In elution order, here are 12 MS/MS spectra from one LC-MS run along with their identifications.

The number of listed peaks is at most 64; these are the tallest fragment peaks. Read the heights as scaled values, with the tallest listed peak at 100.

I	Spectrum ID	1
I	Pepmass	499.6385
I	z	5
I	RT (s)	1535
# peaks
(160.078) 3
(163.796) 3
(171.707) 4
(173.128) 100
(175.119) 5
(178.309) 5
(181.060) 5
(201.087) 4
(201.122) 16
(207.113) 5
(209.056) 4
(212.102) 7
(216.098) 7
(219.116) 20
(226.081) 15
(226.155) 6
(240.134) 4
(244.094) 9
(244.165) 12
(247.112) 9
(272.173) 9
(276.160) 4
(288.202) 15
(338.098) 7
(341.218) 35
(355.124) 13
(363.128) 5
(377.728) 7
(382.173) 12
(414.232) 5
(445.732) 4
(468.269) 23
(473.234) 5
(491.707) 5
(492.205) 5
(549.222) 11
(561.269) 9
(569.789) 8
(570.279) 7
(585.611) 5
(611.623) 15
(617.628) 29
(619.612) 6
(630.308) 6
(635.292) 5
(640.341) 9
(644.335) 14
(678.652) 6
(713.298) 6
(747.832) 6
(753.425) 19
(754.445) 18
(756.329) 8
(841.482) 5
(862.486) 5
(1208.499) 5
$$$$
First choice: SLENEAPNKEEDC[+57.0215]HSPTSKPPK
Certainty: probable
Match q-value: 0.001
Explained peaks: a(2) at 173.13 | EA internal at 201.09 | b(2) at 201.12 | PN internal at 212.10 | EN-CO internal at 216.10 | EN-H2O internal at 226.08 | y(2)-H2O at 226.16 | EN internal at 244.09 | y(2) at 244.17 | y(3) at 341.22 | y(7)(2+) at 377.73 | PTSK internal at 414.23 | y(10)-NH3(2+) at 561.27 | y(10)(2+) at 569.79 | y(16)(3+) at 617.63 | y(13)-NH3(2+) at 747.83 | y(7) at 754.45 | y(8) at 841.48

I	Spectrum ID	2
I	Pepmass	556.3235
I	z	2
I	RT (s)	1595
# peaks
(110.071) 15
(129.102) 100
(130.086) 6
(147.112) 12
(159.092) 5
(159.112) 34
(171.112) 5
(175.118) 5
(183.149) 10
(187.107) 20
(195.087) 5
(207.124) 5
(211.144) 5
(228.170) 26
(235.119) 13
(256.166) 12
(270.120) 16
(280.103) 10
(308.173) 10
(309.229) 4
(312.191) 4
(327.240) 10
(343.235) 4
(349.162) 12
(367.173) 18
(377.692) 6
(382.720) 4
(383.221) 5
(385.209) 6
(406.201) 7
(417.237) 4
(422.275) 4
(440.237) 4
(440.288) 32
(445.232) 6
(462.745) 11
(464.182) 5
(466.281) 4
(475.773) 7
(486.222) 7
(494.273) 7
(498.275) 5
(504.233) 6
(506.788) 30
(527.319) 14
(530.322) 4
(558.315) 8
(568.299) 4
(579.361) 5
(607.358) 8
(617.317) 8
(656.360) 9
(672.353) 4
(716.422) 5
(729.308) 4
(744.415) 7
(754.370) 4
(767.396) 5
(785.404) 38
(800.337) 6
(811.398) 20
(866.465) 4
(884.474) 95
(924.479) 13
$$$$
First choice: VKVEESPPVK
Certainty: confident
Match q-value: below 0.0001 | Taxon: Zalophus californianus
Explained peaks: y(1)-H2O at 129.10 | y(1)-NH3 at 130.09 | y(1) at 147.11 | b(2)-NH3 at 211.14 | b(2) at 228.17 | b(3)-H2O at 309.23 | b(3) at 327.24 | y(3) at 343.24 | b(7)(2+) at 385.21 | y(4)-H2O at 422.28 | y(4) at 440.29 | y(9)-NH3(2+) at 498.28 | y(9)(2+) at 506.79 | y(5) at 527.32 | b(5)-NH3 at 568.30 | y(6) at 656.36 | b(6) at 672.35 | y(7)-H2O at 767.40 | y(7) at 785.40 | b(8) at 866.47 | y(8) at 884.47
Probably mixed in: SVIGHLHPHGG [z=2] - b(2) at 187.11 | y(3) at 270.12 | y(4) at 367.17 | b(5) at 494.27 | y(5) at 504.23 | b(6) at 607.36 | y(6) at 617.32 | b(7) at 744.42 | y(7) at 754.37 | y(8) at 811.40 | y(9) at 924.48

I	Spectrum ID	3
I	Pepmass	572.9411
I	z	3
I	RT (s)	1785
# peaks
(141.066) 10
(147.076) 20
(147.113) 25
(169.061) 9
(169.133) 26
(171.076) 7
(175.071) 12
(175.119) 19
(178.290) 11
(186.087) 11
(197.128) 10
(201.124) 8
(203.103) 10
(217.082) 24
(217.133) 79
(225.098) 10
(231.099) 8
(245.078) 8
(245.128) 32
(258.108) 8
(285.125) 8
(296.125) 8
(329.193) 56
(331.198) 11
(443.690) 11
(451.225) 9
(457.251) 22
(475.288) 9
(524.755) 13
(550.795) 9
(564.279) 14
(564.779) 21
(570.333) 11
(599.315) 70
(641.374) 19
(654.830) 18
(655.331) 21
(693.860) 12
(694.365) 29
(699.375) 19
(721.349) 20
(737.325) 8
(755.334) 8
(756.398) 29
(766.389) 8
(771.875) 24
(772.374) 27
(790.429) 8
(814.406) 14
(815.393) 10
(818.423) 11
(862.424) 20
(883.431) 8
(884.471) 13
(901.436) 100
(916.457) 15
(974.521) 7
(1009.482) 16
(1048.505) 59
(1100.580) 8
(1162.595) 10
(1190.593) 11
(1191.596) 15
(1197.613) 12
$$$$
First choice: SSTDEPSEKDALQPGR
Certainty: confident
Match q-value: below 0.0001 | Taxon: Zalophus californianus
Explained peaks: a(2) at 147.08 | b(2) at 175.07 | y(1) at 175.12 | b(3)-H2O at 258.11 | y(3) at 329.19 | y(4) at 457.25 | y(10)(2+) at 550.80 | y(5) at 570.33 | y(11)(2+) at 599.32 | y(6) at 641.37 | y(12)-H2O(2+) at 654.83 | y(12)-NH3(2+) at 655.33 | y(13)(2+) at 721.35 | y(7) at 756.40 | y(14)(2+) at 771.88 | y(14)(2+)+i at 772.37 | y(15)(2+) at 815.39 | y(10) at 1100.58 | y(11) at 1197.61

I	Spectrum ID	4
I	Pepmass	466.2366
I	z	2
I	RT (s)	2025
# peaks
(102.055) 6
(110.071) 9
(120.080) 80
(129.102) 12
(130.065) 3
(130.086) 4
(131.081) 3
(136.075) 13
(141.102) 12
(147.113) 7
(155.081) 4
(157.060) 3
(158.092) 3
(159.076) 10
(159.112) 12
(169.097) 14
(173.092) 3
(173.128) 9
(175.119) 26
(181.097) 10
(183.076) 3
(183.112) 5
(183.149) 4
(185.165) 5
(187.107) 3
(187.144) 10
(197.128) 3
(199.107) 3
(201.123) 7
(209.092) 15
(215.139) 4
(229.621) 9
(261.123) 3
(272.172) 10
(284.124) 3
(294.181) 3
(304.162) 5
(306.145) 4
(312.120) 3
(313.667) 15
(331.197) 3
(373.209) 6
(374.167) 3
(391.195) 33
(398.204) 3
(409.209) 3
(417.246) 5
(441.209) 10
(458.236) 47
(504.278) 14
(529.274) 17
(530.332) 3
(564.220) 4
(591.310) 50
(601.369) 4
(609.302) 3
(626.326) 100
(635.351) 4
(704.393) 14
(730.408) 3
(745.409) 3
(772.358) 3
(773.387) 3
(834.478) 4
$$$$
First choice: TGFPAPGER
Certainty: confident
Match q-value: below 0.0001 | Taxon: Zalophus californianus
Explained peaks: imm(E) at 102.06 | imm(F) at 120.08 | a(2) at 131.08 | PA-CO internal at 141.10 | PG internal at 155.08 | y(1)-NH3 at 158.09 | b(2) at 159.08 | PA internal at 169.10 | y(1) at 175.12 | y(4)(2+) at 229.62 | PGE internal at 284.12 | y(2) at 304.16 | b(3) at 306.15 | y(6)(2+) at 313.67 | y(4)-NH3 at 441.21 | y(4) at 458.24 | y(5) at 529.27 | y(6)-NH3 at 609.30 | y(6) at 626.33 | y(7) at 773.39

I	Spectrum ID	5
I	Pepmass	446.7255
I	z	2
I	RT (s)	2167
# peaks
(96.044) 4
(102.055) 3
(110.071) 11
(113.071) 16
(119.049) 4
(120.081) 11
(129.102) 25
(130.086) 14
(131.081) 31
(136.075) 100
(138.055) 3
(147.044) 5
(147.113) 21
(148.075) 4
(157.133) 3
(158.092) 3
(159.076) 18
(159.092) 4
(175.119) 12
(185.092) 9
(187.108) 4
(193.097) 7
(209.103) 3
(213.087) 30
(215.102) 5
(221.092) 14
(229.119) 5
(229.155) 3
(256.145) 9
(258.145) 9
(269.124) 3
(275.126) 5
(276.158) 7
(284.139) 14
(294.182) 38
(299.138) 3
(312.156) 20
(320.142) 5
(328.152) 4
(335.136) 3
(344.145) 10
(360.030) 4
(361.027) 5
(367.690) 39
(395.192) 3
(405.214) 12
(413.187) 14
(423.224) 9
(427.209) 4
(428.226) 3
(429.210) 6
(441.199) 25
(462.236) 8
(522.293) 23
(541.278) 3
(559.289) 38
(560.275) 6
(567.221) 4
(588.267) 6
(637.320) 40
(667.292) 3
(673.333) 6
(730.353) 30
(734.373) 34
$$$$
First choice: GTPDVEFK
Certainty: confident
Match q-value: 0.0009
Explained peaks: imm(E) at 102.06 | imm(F) at 120.08 | y(1)-H2O at 129.10 | y(1)-NH3 at 130.09 | a(2) at 131.08 | y(1) at 147.11 | b(2) at 159.08 | y(2) at 294.18 | PDV internal at 312.16 | DVE internal at 344.15 | y(6)(2+) at 367.69 | y(3)-H2O at 405.21 | y(3) at 423.22 | PDVE internal at 441.20 | y(4) at 522.29 | PDVEF internal at 588.27 | y(5) at 637.32 | y(6) at 734.37
Probably mixed in: YGNPWEK [z=2] - b(2) at 221.09 | y(2) at 276.16 | b(3) at 335.14 | y(3) at 462.24 | y(4) at 559.29 | y(5) at 673.33 | y(6) at 730.35

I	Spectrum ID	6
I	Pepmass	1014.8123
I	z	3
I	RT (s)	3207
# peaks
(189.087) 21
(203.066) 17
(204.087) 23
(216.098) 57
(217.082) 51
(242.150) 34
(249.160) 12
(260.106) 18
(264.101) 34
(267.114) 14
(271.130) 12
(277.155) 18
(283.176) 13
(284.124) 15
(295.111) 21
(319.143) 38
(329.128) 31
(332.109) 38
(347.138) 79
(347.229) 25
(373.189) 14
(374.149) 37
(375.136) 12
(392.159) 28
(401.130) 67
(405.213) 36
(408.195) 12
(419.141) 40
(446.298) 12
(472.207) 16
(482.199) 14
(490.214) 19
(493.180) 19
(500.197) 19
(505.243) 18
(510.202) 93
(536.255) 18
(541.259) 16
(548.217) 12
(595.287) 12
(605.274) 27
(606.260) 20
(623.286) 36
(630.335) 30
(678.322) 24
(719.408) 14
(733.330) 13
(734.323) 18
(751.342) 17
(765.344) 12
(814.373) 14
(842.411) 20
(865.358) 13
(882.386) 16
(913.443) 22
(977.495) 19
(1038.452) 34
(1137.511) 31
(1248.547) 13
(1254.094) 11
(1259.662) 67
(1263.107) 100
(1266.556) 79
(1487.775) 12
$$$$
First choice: SEDSVPGSGIEHSASDVEPGKEESWVSIK
Certainty: probable
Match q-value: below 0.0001 | Taxon: Zalophus californianus
Explained peaks: a(2) at 189.09 | b(2) at 217.08 | PGK internal at 283.18 | EPG internal at 284.12 | b(3) at 332.11 | y(3) at 347.23 | SWV internal at 373.19 | b(4)-H2O at 401.13 | b(4) at 419.14 | y(4) at 446.30 | b(5)-H2O at 500.20 | PGKEE internal at 541.26 | y(11)(2+) at 630.34 | y(6) at 719.41 | y(8) at 977.50 | y(11) at 1259.66 | y(24)(2+) at 1263.11 | y(13) at 1487.78

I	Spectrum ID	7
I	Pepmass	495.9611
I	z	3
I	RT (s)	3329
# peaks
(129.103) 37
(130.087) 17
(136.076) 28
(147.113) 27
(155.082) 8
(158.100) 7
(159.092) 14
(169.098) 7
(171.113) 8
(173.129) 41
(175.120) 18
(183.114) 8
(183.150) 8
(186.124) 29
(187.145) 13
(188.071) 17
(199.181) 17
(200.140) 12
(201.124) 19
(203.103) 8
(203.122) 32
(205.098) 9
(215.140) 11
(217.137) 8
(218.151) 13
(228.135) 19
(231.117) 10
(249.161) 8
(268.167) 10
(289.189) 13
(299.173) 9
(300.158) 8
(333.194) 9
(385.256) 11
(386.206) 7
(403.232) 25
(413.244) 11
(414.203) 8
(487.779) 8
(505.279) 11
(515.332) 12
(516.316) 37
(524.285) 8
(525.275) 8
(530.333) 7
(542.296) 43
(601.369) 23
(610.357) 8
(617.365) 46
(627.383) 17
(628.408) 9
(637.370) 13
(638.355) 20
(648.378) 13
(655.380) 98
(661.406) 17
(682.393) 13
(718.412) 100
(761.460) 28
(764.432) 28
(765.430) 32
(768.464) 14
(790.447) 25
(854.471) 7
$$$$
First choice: KNLGELITTLNAAK
Certainty: confident
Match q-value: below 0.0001 | Taxon: Zalophus californianus
Explained peaks: y(1)-H2O at 129.10 | y(1)-NH3 at 130.09 | y(1) at 147.11 | LG internal at 171.11 | IT-CO internal at 187.15 | y(2)-H2O at 200.14 | y(2)-NH3 at 201.12 | TT internal at 203.10 | IT internal at 215.14 | y(2) at 218.15 | NL internal at 228.14 | y(3) at 289.19 | LNA internal at 299.17 | LGE internal at 300.16 | y(4)-NH3 at 386.21 | y(4) at 403.23 | LGEL internal at 413.24 | NLGE internal at 414.20 | y(5) at 516.32 | b(5)-H2O at 524.29 | b(5) at 542.30 | y(6) at 617.37 | a(6) at 627.38 | b(6)-H2O at 637.37 | b(6)-NH3 at 638.36 | b(6) at 655.38 | y(7) at 718.41 | b(7) at 768.46

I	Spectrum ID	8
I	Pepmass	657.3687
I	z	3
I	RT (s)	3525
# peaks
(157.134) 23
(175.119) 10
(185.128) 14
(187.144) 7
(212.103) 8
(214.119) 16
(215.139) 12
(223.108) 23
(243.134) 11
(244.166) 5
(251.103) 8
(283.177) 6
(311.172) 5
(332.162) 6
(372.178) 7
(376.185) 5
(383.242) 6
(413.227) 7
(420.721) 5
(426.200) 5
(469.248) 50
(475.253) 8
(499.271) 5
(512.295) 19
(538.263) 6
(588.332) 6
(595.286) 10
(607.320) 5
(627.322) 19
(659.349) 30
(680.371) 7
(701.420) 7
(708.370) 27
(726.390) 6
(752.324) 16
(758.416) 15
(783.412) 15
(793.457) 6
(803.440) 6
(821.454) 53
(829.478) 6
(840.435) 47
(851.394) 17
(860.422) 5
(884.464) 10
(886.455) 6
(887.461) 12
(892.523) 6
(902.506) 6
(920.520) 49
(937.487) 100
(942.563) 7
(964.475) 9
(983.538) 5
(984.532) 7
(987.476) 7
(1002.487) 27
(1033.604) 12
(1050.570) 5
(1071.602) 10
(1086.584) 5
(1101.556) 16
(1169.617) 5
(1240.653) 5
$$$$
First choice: TIDAHGLLVLPGGVDVHTR
Certainty: confident
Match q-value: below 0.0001 | Taxon: Zalophus californianus
Explained peaks: y(1) at 175.12 | a(2) at 187.14 | PGG internal at 212.10 | GGV internal at 214.12 | b(2) at 215.14 | PGGV internal at 311.17 | y(3) at 413.23 | y(8)(2+) at 420.72 | PGGVD internal at 426.20 | y(9)(2+) at 469.25 | y(4) at 512.30 | b(5) at 538.26 | b(6) at 595.29 | y(5) at 627.32 | a(7) at 680.37 | b(7) at 708.37 | y(6) at 726.39 | y(7) at 783.41 | a(8) at 793.46 | b(8)-H2O at 803.44 | b(8) at 821.45 | y(8) at 840.44 | a(9) at 892.52 | b(9)-H2O at 902.51 | b(9) at 920.52 | y(9) at 937.49 | b(10) at 1033.60 | y(10) at 1050.57

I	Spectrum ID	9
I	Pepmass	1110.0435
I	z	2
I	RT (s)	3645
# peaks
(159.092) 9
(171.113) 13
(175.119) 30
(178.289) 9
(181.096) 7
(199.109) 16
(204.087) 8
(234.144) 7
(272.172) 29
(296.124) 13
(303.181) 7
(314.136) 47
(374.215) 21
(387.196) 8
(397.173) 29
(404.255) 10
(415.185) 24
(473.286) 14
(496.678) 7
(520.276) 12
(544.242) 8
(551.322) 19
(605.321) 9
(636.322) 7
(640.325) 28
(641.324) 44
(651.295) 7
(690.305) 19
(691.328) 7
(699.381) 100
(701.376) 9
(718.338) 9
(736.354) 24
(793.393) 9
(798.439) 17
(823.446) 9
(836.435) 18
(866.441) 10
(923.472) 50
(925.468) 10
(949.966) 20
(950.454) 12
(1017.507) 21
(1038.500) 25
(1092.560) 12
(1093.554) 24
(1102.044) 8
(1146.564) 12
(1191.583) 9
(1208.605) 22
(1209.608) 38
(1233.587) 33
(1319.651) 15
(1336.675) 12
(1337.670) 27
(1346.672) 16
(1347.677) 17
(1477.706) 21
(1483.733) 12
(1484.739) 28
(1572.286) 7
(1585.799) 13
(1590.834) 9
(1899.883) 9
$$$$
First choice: [-17.0265]-QPIPTDTFQVADSHPEVAQR
Certainty: confident
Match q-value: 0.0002 | Taxon: Zalophus californianus
Explained peaks: y(1) at 175.12 | a(2) at 181.10 | PTD-H2O internal at 296.12 | y(2) at 303.18 | PTD internal at 314.14 | y(3) at 374.22 | PTDT internal at 415.19 | y(4) at 473.29 | b(5) at 520.28 | y(6) at 699.38 | b(7)-H2O at 718.34 | b(7) at 736.35 | y(7) at 836.44 | y(8) at 923.47 | b(18)-H2O(2+) at 949.97 | b(18)-NH3(2+) at 950.45 | y(9) at 1038.50 | y(11)-NH3 at 1191.58 | y(11) at 1208.61 | y(12)-NH3 at 1319.65 | y(12) at 1336.68 | y(13) at 1483.73 | b(18)-NH3 at 1899.88

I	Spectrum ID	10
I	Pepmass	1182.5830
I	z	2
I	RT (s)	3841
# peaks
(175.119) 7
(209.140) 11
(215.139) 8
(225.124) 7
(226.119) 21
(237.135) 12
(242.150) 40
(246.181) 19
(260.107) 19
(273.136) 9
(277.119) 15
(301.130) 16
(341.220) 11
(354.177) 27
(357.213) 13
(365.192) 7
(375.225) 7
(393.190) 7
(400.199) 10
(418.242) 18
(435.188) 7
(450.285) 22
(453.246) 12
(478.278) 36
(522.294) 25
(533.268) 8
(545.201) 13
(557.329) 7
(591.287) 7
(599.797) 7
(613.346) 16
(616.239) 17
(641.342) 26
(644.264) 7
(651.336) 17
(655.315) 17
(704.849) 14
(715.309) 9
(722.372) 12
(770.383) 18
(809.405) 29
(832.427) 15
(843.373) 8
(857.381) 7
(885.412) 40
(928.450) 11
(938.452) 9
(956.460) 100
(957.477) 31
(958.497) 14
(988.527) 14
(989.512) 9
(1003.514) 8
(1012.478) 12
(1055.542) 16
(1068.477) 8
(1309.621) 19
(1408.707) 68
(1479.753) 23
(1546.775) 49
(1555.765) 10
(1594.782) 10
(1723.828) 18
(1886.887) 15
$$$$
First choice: IQVHYEDAPQQVFSAEFEVK
Certainty: confident
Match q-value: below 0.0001 | Taxon: Zalophus californianus
Explained peaks: VH-CO internal at 209.14 | b(2)-NH3 at 225.12 | PQ internal at 226.12 | VH internal at 237.14 | b(2) at 242.15 | y(2) at 246.18 | HY-CO internal at 273.14 | EF internal at 277.12 | HY internal at 301.13 | b(3) at 341.22 | PQQ internal at 354.18 | y(3)-H2O at 357.21 | QVH internal at 365.19 | y(3) at 375.23 | VHY internal at 400.20 | FSAE internal at 435.19 | a(4) at 450.29 | PQQV internal at 453.25 | b(4) at 478.28 | y(4) at 522.29 | HYED internal at 545.20 | b(10)(2+) at 591.29 | a(5) at 613.35 | b(5) at 641.34 | y(5) at 651.34 | b(11)(2+) at 655.32 | b(12)(2+) at 704.85 | y(6) at 722.37 | b(6) at 770.38 | y(7) at 809.41 | b(7) at 885.41 | a(8) at 928.45 | b(8) at 956.46 | y(17)(2+) at 1012.48 | y(9) at 1055.54 | b(11) at 1309.62 | y(13) at 1479.75 | b(13) at 1555.77 | y(14) at 1594.78 | y(15) at 1723.83 | y(16) at 1886.89
Probably mixed in: VASEQSSQPTC[+57.0215]TVGVWIDVGSR [z=2] - y(1) at 175.12 | y(4) at 418.24 | y(5) at 533.27 | y(9) at 988.53 | y(14) at 1546.78

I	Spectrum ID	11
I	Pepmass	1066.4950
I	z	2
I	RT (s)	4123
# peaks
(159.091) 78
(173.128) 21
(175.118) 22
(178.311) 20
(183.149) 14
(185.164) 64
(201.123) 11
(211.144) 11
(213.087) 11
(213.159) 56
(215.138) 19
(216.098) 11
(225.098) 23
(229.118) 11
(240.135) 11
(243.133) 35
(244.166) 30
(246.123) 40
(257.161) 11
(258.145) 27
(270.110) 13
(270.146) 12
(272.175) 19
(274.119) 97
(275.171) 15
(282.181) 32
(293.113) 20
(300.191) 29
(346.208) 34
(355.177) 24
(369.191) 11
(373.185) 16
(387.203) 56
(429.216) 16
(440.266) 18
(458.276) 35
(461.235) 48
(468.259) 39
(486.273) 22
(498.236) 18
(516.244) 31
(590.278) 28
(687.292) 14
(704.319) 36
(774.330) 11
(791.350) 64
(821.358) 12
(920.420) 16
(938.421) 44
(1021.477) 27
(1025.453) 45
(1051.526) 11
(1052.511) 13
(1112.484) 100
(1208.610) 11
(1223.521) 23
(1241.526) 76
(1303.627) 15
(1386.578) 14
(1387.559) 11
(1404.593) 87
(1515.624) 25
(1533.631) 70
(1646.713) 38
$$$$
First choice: IVSWLEYESSFSNEDAQK
Certainty: confident
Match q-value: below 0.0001 | Taxon: Zalophus californianus
Explained peaks: imm(W) at 159.09 | a(2) at 185.16 | b(2) at 213.16 | LE-CO internal at 215.14 | LE internal at 243.13 | SW-CO internal at 246.12 | y(2)-H2O at 257.16 | y(2)-NH3 at 258.15 | SW internal at 274.12 | y(2) at 275.17 | b(3)-H2O at 282.18 | EY internal at 293.11 | b(3) at 300.19 | y(3) at 346.21 | VSW-H2O internal at 355.18 | SWL-H2O internal at 369.19 | VSW internal at 373.19 | SWL internal at 387.20 | WLE internal at 429.22 | a(4) at 458.28 | y(4) at 461.24 | b(4)-H2O at 468.26 | b(4) at 486.27 | SWLE internal at 516.24 | y(5) at 590.28 | y(6)-NH3 at 687.29 | y(6) at 704.32 | y(7)-NH3 at 774.33 | y(7) at 791.35 | y(8) at 938.42 | y(9) at 1025.45 | y(10) at 1112.48 | y(11)-H2O at 1223.52 | y(11) at 1241.53 | y(12)-H2O at 1386.58 | y(12)-NH3 at 1387.56 | y(12) at 1404.59 | y(13)-H2O at 1515.62 | y(13) at 1533.63 | y(14) at 1646.71

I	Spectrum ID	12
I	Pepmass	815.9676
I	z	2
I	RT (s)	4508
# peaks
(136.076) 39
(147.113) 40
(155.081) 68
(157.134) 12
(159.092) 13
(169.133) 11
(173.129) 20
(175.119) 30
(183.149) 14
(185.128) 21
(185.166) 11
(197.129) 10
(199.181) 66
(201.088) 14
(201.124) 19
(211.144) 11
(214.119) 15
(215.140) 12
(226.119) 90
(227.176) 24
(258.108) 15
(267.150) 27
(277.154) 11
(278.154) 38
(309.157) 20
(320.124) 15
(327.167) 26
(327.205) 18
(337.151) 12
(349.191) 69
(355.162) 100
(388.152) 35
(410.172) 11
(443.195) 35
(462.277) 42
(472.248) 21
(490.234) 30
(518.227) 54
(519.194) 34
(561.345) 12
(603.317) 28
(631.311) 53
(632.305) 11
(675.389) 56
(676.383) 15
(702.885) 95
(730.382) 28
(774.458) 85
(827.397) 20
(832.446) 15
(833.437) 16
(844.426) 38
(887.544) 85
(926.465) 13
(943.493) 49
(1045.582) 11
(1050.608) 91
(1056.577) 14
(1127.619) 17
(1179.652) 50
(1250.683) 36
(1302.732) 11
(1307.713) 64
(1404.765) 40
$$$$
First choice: LLPGAEYLVNVIAMK
Certainty: confident
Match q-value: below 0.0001 | Taxon: Zalophus californianus
Explained peaks: imm(Y) at 136.08 | y(1) at 147.11 | PG internal at 155.08 | IA-CO internal at 157.13 | LP-CO internal at 183.15 | IA internal at 185.13 | a(2) at 199.18 | AE internal at 201.09 | LP internal at 211.14 | VN internal at 214.12 | PGA internal at 226.12 | b(2) at 227.18 | GAE internal at 258.11 | YL internal at 277.15 | y(2) at 278.15 | LVN internal at 327.21 | y(3) at 349.19 | PGAE internal at 355.16 | y(4) at 462.28 | PGAEY internal at 518.23 | y(5) at 561.35 | PGAEYL internal at 631.31 | y(6) at 675.39 | y(13)(2+) at 702.89 | y(7) at 774.46 | y(8) at 887.54 | y(9) at 1050.61 | y(10) at 1179.65 | y(11) at 1250.68 | y(12) at 1307.71 | y(13) at 1404.77

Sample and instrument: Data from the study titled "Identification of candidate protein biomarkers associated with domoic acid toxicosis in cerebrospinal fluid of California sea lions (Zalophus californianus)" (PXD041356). organism=Zalophus californianus. The sample: material: cerebrospinal fluid; setting: stranded animals in rehabilitation, collected post-mortem. Protease used: trypsin. Instrument of acquisition: Orbitrap Fusion Lumos.